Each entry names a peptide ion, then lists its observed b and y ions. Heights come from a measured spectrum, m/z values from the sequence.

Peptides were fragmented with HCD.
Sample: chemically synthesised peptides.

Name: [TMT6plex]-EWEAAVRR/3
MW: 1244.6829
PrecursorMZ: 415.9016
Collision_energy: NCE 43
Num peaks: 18
166.114 1 y2++
175.119 100 y1
215.648 3 y3++
251.166 7 y4++
286.685 35 y5++
331.220 35 y2
351.206 4 y6++
359.213 91 b1
430.288 4 y3
444.246 15 y7++
501.326 6 y4
545.292 51 b2
572.363 6 y5
674.335 26 b3
701.405 3 y6
745.372 8 b4
816.409 3 b5
887.485 1 y7

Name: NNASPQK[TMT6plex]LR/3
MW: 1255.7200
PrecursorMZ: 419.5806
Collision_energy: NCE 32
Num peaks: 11
175.119 15 y1
229.093 8 b2
288.203 2 y2
300.130 3 b3
323.234 4 y3++
387.263 8 y4++
435.790 100 y5++
479.306 53 y6++
514.824 51 y7++
571.846 14 y8++
870.572 3 y5

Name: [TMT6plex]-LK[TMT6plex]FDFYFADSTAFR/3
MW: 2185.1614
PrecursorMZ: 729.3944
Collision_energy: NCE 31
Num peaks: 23
175.119 12 y1
322.187 1 y2
343.254 3 b1
350.760 5 b2++
424.294 4 b3++
481.807 100 b4++
494.272 1 y4
555.342 15 b5++
581.304 27 y5
636.873 22 b6++
696.331 4 y6
710.407 15 b7++
745.926 6 b8++
767.368 8 y7
803.440 22 b9++
846.956 2 b10++
897.479 2 b11++
914.437 6 y8
922.464 3 y13++
932.998 3 b12++
1006.532 2 b13++
1077.500 2 y9
1224.568 9 y10